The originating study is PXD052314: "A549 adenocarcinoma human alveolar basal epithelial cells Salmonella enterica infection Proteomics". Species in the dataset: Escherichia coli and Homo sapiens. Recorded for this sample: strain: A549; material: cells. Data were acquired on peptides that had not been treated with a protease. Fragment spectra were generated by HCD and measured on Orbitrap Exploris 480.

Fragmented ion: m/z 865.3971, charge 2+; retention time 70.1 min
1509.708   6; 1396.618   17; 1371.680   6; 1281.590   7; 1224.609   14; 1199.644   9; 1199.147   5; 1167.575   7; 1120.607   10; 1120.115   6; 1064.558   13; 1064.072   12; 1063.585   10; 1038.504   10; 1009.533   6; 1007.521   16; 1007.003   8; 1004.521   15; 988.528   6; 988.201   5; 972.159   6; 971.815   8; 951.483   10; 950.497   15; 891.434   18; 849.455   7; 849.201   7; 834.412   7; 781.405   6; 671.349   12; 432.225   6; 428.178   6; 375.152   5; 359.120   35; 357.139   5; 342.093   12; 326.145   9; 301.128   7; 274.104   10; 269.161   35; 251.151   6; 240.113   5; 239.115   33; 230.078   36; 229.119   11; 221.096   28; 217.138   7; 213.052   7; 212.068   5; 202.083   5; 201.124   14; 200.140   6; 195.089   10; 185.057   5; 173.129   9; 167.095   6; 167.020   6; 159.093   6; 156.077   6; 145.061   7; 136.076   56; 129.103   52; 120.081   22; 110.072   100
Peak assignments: 120.08: imm(F), 136.08: imm(Y), 202.08: a(2), 212.07: b(2)-18, 213.05: b(2)-17, 221.10: y(2), 230.08: b(2), 342.09: b(3)-17, 359.12: b(3), 1004.52: y(9), 1224.61: y(11), 1281.59: b(11), 1371.68: y(12), 1396.62: b(12), 1509.71: b(13)
What it could be:
- DNEFGYSNRVVDLMA (99%)
Modifications: none
Elemental formula: C74H112N20O26S
Calculated monoisotopic mass: 1728.7777 Da
Precursor mass error: +1.1 ppm
Intensity explained: 31%
Bond coverage: 7 of 14
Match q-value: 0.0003
From protein: Glyceraldehyde-3-phosphate dehydrogenase (GAPDH, P04406)
Location: 315-329
Protein's organism: Homo sapiens
Measured neutral mass: 1728.780 Da
Order taken from the database: D1-N2, G5-Y6, S7-V11, M14-A15